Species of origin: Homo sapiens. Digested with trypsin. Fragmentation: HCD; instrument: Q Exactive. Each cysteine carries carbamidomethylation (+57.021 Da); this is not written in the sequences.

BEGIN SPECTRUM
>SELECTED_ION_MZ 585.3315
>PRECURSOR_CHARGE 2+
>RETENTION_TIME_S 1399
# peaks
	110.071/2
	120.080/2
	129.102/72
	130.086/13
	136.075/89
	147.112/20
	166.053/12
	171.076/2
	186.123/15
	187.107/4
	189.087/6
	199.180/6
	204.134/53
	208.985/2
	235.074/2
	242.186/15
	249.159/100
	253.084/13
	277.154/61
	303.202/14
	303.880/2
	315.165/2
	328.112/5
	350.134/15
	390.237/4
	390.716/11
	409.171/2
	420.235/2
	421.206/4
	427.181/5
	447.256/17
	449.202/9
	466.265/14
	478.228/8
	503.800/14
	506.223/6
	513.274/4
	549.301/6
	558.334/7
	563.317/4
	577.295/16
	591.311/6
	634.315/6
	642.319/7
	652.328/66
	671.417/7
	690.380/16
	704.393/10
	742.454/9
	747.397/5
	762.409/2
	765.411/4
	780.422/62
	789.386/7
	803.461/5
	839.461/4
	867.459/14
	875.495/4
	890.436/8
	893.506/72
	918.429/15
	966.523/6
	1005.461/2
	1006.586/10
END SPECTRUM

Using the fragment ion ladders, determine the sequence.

The precursor is at m/z 585.3315, its charge is 2+, and its neutral mass is 1168.648 Da.

y series | from C-terminus | start H2O + H+ (19.018):
y1 147.112: +128.094 = K
y2 204.134: +57.022 = G
y3 303.202: +99.068 = V
y4 466.265: +163.063 = Y
y 652.328: +186.063 = possibly W, or A + D, or E + G (order not shown)
y 780.422: +128.094 = K
y 893.506: +113.084 = L/I
y 1006.586: +113.080 = L/I
From the end of the y ladder to the whole peptide (MH+): 163.07 = Y

Reading the b ions from the N-terminus, with a proton (1.007) as the start:
b2 277.154: +276.147 = possibly L/I + Y (order not shown)
b3 390.237: +113.083 = L/I
b 704.393: +314.156 = possibly K + W, or Q + W (order not shown)
b 867.459: +163.066 = Y
b 966.523: +99.064 = V
Subtract the last b ion from the whole peptide (MH+, less water): 185.12 = possibly G + K (order not shown)

Partial sequence: YLLK{186.063}YVGK. L is written for L/I.

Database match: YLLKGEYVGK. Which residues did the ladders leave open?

Gap 186.063 -> GE (186.064)
Peptide mass: 1168.649 Da (calculated).

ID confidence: 99%
Ion assignments: 129.102: y1-18 | 130.086: y1-17 | 136.075: imm(Y) | 147.112: y1 | 186.123: y2-18 | 187.107: y2-17 | 204.134: y2 | 242.186: internal LK | 249.159: a2 | 277.154: b2 | 303.202: y3 | 315.165: internal KGE | 350.134: internal GEY | 390.237: b3 | 390.716: y7^2 | 447.256: y8^2 | 449.202: internal GEYV | 466.265: y4 | 478.228: internal KGEY | 503.800: y9^2 | 577.295: y5-18 | 634.315: y6-18 | 652.328: y6 | 704.393: b6 | 762.409: y7-18 | 780.422: y7 | 839.461: a7 | 867.459: b7 | 875.495: y8-18 | 893.506: y8 | 966.523: b8 | 1006.586: y9
Probably mixed in: QRIDEFESM(ox) (2+), giving 166.053: y1 | 253.084: y2 | 513.274: b4 | 642.319: b5 | 789.386: b6 | 918.429: b7 | 1005.461: b8